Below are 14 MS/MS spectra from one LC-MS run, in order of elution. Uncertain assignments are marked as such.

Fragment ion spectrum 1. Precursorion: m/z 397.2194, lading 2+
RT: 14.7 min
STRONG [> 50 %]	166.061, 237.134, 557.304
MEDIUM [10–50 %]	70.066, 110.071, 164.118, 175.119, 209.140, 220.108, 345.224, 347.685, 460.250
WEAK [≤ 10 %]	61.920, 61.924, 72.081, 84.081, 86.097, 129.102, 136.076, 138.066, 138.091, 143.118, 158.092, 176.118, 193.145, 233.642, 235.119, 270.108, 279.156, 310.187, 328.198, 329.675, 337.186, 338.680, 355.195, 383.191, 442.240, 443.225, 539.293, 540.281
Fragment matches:
557.304	y5
237.134	b2
110.071	immonium H
345.224	y3
209.140	a2
460.250	y4
347.685	y6²⁺
175.119	y1
70.066	immonium P
72.081	immonium V
540.281	y5-NH3
86.097	immonium L/I
279.156	y5²⁺
158.092	y1-NH3
443.225	y4-NH3
270.108	PN(deam)G internal
235.119	HP internal
442.240	y4-H2O
383.191	PN(deam)GI internal
328.198	y3-NH3
Proposed peptide: VHPN(deam)GIR (99%)

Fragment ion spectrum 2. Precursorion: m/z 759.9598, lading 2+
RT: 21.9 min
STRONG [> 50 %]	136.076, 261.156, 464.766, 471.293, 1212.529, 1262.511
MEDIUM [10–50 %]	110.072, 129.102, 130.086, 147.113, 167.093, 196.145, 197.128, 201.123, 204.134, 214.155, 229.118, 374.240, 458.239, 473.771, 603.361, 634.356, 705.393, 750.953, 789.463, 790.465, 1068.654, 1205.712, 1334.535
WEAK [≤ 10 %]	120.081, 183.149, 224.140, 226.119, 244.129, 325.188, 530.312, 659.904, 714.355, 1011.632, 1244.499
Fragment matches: none made
Proposed peptide: unassigned

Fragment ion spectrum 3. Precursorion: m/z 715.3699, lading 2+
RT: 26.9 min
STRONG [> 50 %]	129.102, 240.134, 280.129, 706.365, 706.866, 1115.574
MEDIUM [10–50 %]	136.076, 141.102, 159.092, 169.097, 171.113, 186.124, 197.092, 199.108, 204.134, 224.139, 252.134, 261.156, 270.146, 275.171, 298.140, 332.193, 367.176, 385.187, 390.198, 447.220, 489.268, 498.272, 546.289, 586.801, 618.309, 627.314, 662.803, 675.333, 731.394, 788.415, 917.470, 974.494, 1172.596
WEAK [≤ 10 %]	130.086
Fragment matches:
129.102	y1-H2O
706.866	precursor-H2O²⁺ M+1
706.365	precursor-H2O²⁺
240.134	b2-H2O
204.134	y2
1172.596	y10
159.092	immonium W
186.124	y2-H2O
586.801	y10²⁺
275.171	y3
385.187	PTW internal
627.314	PTWLE internal
367.176	PTW-H2O internal
675.333	y6
788.415	y7
447.220	y4
974.494	y8
546.289	y5
498.272	PTWL internal
130.086	y1-NH3
Proposed peptide: EKPTWLEVD(cam)AGK (40%) / EKPTWLE(cam)VDAGK (25%)
The site of the modification is ambiguous.

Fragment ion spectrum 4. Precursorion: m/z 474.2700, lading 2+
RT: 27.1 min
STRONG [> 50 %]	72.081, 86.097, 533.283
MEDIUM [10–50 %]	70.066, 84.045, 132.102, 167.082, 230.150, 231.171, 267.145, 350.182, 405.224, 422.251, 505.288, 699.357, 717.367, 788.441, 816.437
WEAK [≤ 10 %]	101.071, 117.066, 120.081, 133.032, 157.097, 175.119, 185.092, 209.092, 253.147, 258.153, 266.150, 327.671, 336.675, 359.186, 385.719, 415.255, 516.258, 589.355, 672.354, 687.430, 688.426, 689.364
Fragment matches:
72.081	immonium V
533.283	b4
86.097	immonium L/I
70.066	immonium P
132.102	y1
699.357	b6-H2O
167.082	PS-H2O internal
717.367	b6
84.045	immonium Q-NH3
350.182	b6-H2O²⁺
405.224	b3
267.145	b4²⁺
788.441	a7
816.437	b7
505.288	a4
231.171	y2
101.071	immonium Q
120.081	immonium F
415.255	y4
157.097	PS-CO internal
359.186	b6²⁺
185.092	PS internal
516.258	b4-NH3
258.153	b2
Proposed peptide: RTFQPSVL (95%)

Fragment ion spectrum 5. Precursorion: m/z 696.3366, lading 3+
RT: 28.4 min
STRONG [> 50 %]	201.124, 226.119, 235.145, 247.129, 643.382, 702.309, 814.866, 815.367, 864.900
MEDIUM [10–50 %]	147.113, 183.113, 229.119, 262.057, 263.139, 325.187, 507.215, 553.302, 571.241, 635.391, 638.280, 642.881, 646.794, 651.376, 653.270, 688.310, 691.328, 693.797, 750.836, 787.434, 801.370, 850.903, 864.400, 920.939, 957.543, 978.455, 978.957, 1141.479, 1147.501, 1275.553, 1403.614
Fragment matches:
702.309	b13²⁺
815.367	b15²⁺ M+1
814.866	b15²⁺
247.129	y2
226.119	QP internal
864.900	b16²⁺ M+1
235.145	a2
864.400	b16²⁺
229.119	y2-H2O
1403.614	b13
325.187	PQV internal
638.280	b12²⁺
978.957	b18²⁺ M+1
1275.553	b12
263.139	b2
553.302	PQVLD internal
1147.501	b11
920.939	b17²⁺
978.455	b18²⁺
693.797	b13-NH3²⁺
750.836	b14²⁺
Proposed peptide: VYAGN(-nh3)EHNHAAQQPQVLDI (35%) / VYAGNEHN(-nh3)HAAQQPQVLDI (35%)
The site of the modification is ambiguous.

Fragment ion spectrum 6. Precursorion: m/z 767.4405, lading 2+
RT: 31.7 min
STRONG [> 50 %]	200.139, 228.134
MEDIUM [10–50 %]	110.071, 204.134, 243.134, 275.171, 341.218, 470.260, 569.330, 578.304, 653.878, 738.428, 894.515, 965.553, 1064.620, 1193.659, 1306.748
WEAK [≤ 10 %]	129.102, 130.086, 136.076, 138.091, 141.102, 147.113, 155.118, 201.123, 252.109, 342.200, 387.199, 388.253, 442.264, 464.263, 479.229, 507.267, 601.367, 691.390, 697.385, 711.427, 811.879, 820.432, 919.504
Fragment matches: none made
Proposed peptide: no peptide assigned

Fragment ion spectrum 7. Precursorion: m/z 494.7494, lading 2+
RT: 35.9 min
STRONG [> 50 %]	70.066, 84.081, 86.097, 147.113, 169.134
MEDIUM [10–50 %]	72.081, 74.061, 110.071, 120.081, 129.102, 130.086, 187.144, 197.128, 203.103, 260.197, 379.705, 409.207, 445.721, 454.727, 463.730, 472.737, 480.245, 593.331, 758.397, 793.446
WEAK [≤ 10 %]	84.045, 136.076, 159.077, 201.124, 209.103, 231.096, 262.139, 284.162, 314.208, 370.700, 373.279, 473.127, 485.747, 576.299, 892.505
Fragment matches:
86.097	immonium L/I
147.113	y1
84.081	immonium K-NH3
130.086	y1-NH3
129.102	y1-H2O
72.081	immonium V
120.081	immonium F
260.197	y2
593.331	y5-H2O
203.103	a2
74.061	a1
758.397	y6
379.705	y6²⁺
84.045	immonium E-H2O
370.700	y6-H2O²⁺
231.096	b2
373.279	y3
485.747	precursor-H2O²⁺
Proposed peptide: TEFDVILK + an aluminium ion in place of three protons (+23.958 Da) (site open) (90%)

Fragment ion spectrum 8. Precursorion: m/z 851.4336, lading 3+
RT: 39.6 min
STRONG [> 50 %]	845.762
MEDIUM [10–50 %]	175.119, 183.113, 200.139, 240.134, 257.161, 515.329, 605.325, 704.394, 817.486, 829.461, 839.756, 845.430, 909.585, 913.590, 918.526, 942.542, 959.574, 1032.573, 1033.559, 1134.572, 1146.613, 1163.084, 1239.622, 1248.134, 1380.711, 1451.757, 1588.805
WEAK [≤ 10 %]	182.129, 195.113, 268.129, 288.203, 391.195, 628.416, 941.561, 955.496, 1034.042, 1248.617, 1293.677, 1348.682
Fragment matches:
845.762	precursor-NH3³⁺
704.394	y6
845.430	precursor-H2O³⁺
175.119	y1
605.325	y5
817.486	y7
1134.572	y21²⁺
1380.711	y12
1588.805	y14
1451.757	y13
1146.613	y10
257.161	a2
1032.573	y9
918.526	y8
1293.677	y11
268.129	b2-NH3
391.195	y3
955.496	y17²⁺
Proposed peptide: (cam)-QVSDGVAHIHASFNNTIVTITDR (65%) / QVSD(cam)GVAHIHASFNNTIVTITDR (5%)
The site of the modification is ambiguous.

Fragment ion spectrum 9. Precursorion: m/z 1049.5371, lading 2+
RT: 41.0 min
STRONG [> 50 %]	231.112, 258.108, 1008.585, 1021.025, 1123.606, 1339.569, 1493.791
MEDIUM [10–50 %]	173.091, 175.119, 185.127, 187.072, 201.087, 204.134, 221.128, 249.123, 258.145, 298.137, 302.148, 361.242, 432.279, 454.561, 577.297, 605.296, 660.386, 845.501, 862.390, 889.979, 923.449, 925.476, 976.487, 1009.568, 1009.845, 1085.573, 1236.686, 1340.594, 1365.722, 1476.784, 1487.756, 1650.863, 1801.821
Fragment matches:
231.112	b2-H2O
258.108	QE internal
1123.606	y9
1493.791	y12
1008.585	y8
925.476	y16²⁺
302.148	b3-H2O
845.501	y7
1476.784	y12-NH3
201.087	AE internal
221.128	a2
1236.686	y10
1365.722	y11
976.487	b17²⁺
249.123	b2
187.072	EG internal
889.979	y15²⁺
432.279	y4
577.297	a6
605.296	b6
862.390	b8
361.242	y3
173.091	TA internal
185.127	IA internal
660.386	y6
Proposed peptide: FTAEGVQEIDYK(cam)DIATLK (70%)

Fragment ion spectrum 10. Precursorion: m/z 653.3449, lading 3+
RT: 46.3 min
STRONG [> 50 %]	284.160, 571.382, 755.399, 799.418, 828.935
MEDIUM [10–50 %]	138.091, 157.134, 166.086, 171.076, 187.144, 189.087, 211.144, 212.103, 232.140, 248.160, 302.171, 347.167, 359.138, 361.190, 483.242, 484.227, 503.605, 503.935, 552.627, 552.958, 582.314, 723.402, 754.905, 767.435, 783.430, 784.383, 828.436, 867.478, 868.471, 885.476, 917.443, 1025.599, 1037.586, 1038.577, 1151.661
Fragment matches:
755.399	y14²⁺
284.160	b3-H2O
828.935	y15²⁺
1038.577	y10
232.140	y2
552.958	y15³⁺
302.171	b3
359.138	PNM(ox) internal
484.227	y4
868.471	y8
189.087	b2
347.167	y3
212.103	PN internal
1151.661	y11
171.076	b2-H2O
723.402	y14-CH4SO²⁺
885.476	y16²⁺
Proposed peptide: STIFPNM(ox)IGLTIAVHN(deam)GR (95%)

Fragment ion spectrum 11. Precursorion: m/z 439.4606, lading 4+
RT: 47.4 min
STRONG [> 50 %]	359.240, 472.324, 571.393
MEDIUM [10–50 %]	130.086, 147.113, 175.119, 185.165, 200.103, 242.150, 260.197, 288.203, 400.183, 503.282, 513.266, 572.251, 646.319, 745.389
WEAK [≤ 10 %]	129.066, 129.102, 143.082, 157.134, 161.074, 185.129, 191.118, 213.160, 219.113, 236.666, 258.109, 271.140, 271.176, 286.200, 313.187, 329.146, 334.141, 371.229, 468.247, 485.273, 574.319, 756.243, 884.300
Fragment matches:
147.113	y1
513.266	b6
200.103	b3
400.183	b5
572.251	y10²⁺
503.282	y4
130.086	y1-NH3
260.197	y2
371.229	y3-NH3
129.102	y1-H2O
258.109	GAE internal
574.319	y5
271.140	b4
143.082	b2
485.273	y4-H2O
329.146	AGAE internal
Proposed peptide: AAGAELVGMEDLADQIK, carrying an aluminium ion in place of three protons (+23.958 Da) at an undetermined site (90%)

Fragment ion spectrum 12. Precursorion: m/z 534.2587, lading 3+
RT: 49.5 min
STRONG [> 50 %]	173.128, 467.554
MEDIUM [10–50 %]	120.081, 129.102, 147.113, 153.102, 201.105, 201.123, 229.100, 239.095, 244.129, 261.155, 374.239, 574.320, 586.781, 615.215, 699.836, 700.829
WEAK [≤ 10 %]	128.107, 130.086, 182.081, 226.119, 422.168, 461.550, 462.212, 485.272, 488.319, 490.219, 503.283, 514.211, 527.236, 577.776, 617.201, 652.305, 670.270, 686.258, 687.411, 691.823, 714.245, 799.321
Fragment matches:
173.128	a2
467.554	y12³⁺
201.105	PM-CO internal
129.102	y1-H2O
201.123	b2
229.100	PM internal
574.320	y5
261.155	y2
700.829	y12²⁺
586.781	y10²⁺
374.239	y3
147.113	y1
120.081	immonium F
244.129	y2-NH3
652.305	y11²⁺
691.823	y12-H2O²⁺
714.245	PMFNE(al)A internal
485.272	y4-H2O
687.411	y6
130.086	y1-NH3
503.283	y4
577.776	y10-H2O²⁺
Proposed peptide: TVPMFNEALAELNK with an aluminium ion in place of three protons (+23.958 Da) (unlocalised) (90%)

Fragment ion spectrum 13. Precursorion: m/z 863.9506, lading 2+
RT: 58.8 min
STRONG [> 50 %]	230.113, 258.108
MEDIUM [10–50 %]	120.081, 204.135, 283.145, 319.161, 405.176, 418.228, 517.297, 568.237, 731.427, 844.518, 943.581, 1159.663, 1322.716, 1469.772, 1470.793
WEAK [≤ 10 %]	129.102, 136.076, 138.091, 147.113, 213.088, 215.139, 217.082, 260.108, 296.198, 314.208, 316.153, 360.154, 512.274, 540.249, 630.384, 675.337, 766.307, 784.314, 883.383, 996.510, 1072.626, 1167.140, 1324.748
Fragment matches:
258.108	b2
230.113	a2
405.176	b3
1159.663	y11
1469.772	y13
517.297	y5
731.427	y7
1322.716	y12
319.161	y3
418.228	y4
844.518	y8
120.081	immonium F
204.135	y2
943.581	y9
568.237	b4
883.383	b7
1072.626	y10
136.076	immonium Y
630.384	y6
766.307	b6-H2O
215.139	LT internal
314.208	VLT internal
316.153	SEV internal
147.113	y1
540.249	a4
129.102	y1-H2O
217.082	SE internal
784.314	b6
296.198	VLT-H2O internal
Proposed peptide: (cam)-AEFYSEVLTIVVDGK (65%) / AE(cam)FYSEVLTIVVDGK (5%)
The site of the modification is ambiguous.

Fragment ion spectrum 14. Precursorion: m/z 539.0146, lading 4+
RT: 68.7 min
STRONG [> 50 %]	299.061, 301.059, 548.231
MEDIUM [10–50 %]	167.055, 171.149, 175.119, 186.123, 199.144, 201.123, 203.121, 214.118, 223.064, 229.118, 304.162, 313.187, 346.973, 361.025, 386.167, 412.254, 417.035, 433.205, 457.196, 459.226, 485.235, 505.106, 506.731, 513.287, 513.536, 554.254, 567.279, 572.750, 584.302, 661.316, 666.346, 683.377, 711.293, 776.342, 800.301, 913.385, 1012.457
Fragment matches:
548.231	y4
800.301	y6
313.187	b3
304.162	y2
171.149	a2
584.302	b6
913.385	y7
186.123	VN-CO internal
229.118	VE internal
214.118	VN internal
683.377	b7
199.144	b2
175.119	y1
433.205	y3
386.167	NVGD internal
201.123	VE-CO internal
506.731	y8²⁺
567.279	b6-NH3
459.226	VEVM internal
457.196	y7²⁺
661.316	y5
1012.457	y8
666.346	b7-NH3
412.254	b4
Proposed peptide: VVNVGDVVEVMVLDIDEER and an aluminium ion in place of three protons (+23.958 Da), position not fixed by the fragments (90%)

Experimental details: Sample details: method: data-dependent acquisition. Proteolysis: trypsin. Which fragmentation method? HCD.